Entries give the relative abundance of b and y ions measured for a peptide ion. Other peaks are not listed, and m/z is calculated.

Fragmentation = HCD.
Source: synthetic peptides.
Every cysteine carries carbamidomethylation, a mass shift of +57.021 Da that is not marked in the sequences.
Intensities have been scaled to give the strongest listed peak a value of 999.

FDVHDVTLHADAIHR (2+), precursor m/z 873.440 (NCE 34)
175.119	636 = y1
263.103	187 = b2
312.178	241 = y2
425.262	102 = y3
496.299	892 = y4
499.230	304 = b4
566.815	45 = y10++
611.326	198 = y5
614.257	743 = b5
624.328	156 = y11++
682.363	496 = y6
692.858	472 = y12++
713.325	250 = b6
742.392	275 = y13++
786.384	28 = b14++
814.373	128 = b7
819.422	941 = y7
927.457	96 = b8
932.506	496 = y8
1033.554	999 = y9
1064.516	92 = b9
1132.622	637 = y10
1247.649	983 = y11
1250.580	78 = b11
1321.617	48 = b12
1384.708	142 = y12
1434.701	62 = b13
1571.760	29 = b14

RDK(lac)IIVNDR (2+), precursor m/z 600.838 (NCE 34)
175.119	999 = y1
272.135	171 = b2
290.146	34 = y2
293.171	23 = b4++
349.713	14 = b5++
404.189	33 = y3
472.251	42 = b3
503.257	102 = y4
585.336	122 = b4
616.341	126 = y5
698.420	210 = b5
729.425	105 = y6
797.488	133 = b6
911.531	62 = b7
929.541	208 = y7
1026.558	501 = b8
1044.568	240 = y8

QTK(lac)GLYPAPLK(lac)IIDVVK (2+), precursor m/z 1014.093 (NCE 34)
147.113	132 = y1
230.114	87 = b2
246.181	115 = y2
345.250	82 = y3
430.230	125 = b3
460.277	140 = y4
487.251	137 = b4
548.852	76 = y9++
573.361	183 = y5
600.335	97 = b5
632.897	24 = y11++
686.445	177 = y6
714.429	23 = y12++
763.398	48 = b6
886.561	70 = y7
1096.698	446 = y9
1141.625	53 = b10
1167.735	110 = y10
1264.787	999 = y11
1427.851	295 = y12
1540.935	35 = y13
1597.956	106 = y14
1798.072	27 = y15

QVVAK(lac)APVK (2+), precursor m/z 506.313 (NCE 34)
147.113	324 = y1
228.134	174 = b2
246.181	51 = y2
327.203	38 = b3
343.234	903 = y3
392.750	34 = y7++
414.271	572 = y4
614.387	431 = y5
685.424	964 = y6
784.493	999 = y7
883.561	55 = y8

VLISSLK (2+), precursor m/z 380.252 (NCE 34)
147.113	540 = y1
213.160	352 = b2
260.197	435 = y2
347.229	461 = y3
434.261	894 = y4
547.345	999 = y5
660.429	432 = y6

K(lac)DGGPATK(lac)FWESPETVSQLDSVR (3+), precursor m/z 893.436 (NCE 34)
175.119	406 = y1
187.090	50 = b3++
274.187	49 = y2
316.150	107 = b2
361.219	338 = y3
373.172	71 = b3
402.714	52 = y7++
430.193	97 = b4
450.227	35 = b8++
452.248	32 = y8++
476.246	198 = y4
527.246	31 = b5
567.293	51 = y10++
589.330	201 = y5
598.283	94 = b6
615.820	164 = y11++
616.801	38 = b10++
681.322	177 = b11++
699.331	103 = b7
717.389	186 = y6
804.421	972 = y7
899.447	209 = b8
903.489	329 = y8
1004.537	449 = y9
1046.515	293 = b9
1133.580	203 = y10
1230.632	999 = y11
1317.664	515 = y12
1361.637	70 = b11
1446.707	281 = y13
1448.669	113 = b12
1632.786	77 = y14
1779.855	42 = y15

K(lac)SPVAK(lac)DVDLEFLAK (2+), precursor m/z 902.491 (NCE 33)
147.113	184 = y1
218.150	292 = y2
288.155	421 = b2
331.234	164 = y3
385.208	234 = b3
478.302	279 = y4
484.277	185 = b4
555.314	117 = b5
607.345	144 = y5
625.337	24 = y10++
660.856	54 = y11++
710.390	24 = y12++
720.429	259 = y6
755.430	71 = b6
758.917	649 = y13++
835.456	273 = y7
934.524	276 = y8
1049.551	696 = y9
1084.552	35 = b9
1249.667	491 = y10
1320.705	999 = y11
1419.773	127 = y12
1516.826	571 = y13
1603.858	57 = y14

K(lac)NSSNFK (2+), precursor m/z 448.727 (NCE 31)
147.113	482 = y1
291.648	1 = y5++
294.181	298 = y2
315.166	395 = b2
375.674	9 = b6++
402.198	101 = b3
408.224	130 = y3
489.230	15 = b4
495.256	260 = y4
582.288	999 = y5
603.273	55 = b5
696.331	987 = y6
750.342	55 = b6

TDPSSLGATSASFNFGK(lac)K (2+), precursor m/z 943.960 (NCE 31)
147.113	747 = y1
217.082	89 = b2
314.135	86 = b3
347.229	137 = y2
401.167	146 = b4
404.250	405 = y3
488.199	250 = b5
551.319	455 = y4
601.283	693 = b6
658.304	92 = b7
665.362	419 = y5
700.364	42 = y13++
729.341	137 = b8
812.430	169 = y6
830.389	155 = b9
835.923	293 = y16++
893.436	16 = y17++
899.462	859 = y7
970.499	253 = y8
988.458	43 = b11
1057.531	464 = y9
1158.579	707 = y10
1229.616	224 = y11
1286.638	999 = y12
1336.602	19 = b14
1399.722	222 = y13
1486.754	219 = y14
1540.691	10 = b16
1573.786	60 = y15
1670.838	19 = y16

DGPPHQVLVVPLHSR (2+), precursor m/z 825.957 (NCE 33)
175.119	999 = y1
262.151	95 = y2
270.108	164 = b3
504.220	186 = b5
512.294	107 = y4
609.347	435 = y5
632.279	320 = b6
691.407	138 = y12++
708.415	300 = y6
739.933	553 = y13++
768.444	336 = y14++
807.484	256 = y7
920.568	492 = y8
943.500	204 = b9
1019.636	676 = y9
1147.695	597 = y10
1284.754	241 = y11
1381.806	460 = y12

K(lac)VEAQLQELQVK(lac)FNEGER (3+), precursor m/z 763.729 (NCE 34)
175.119	317 = y1
300.192	247 = b2
304.162	94 = y2
314.669	34 = b5++
361.183	256 = y3
371.211	65 = b6++
376.172	15 = y6++
429.234	207 = b3
435.240	75 = b7++
476.230	71 = y7++
490.226	104 = y4
499.761	169 = b8++
500.271	156 = b4
525.764	37 = y8++
604.269	355 = y5
628.330	494 = b5
741.414	293 = b6
751.337	935 = y6
869.473	144 = b7
895.458	23 = y14++
951.453	999 = y7
995.497	19 = y16++
998.515	264 = b8
1050.521	780 = y8
1111.599	79 = b9
1178.580	565 = y9
1239.658	54 = b10
1291.664	175 = y10
1338.726	25 = b11
1420.707	94 = y11

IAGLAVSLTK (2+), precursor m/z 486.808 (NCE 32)
147.113	999 = y1
185.128	297 = b2
242.150	154 = b3
248.160	73 = y2
355.234	19 = b4
361.245	46 = y3
426.271	13 = b5
430.266	9 = y9++
448.277	74 = y4
547.345	48 = y5
612.372	6 = b7
618.382	148 = y6
731.466	22 = y7
788.488	293 = y8
859.525	255 = y9

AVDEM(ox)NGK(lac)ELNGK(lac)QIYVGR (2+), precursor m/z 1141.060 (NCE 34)
171.113	82 = b2
175.119	290 = y1
232.140	980 = y2
331.209	497 = y3
415.182	133 = b4
494.272	999 = y4
607.356	519 = y5
733.282	138 = b7
735.415	481 = y6
992.552	602 = y8
1106.595	996 = y9
1219.679	712 = y10
1348.722	761 = y11
1605.859	294 = y13
1719.902	222 = y14

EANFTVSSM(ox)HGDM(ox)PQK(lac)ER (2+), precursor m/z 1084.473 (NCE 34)
175.119	929 = y1
315.130	754 = b3
729.389	999 = y5
876.424	419 = y6
1506.631	458 = y12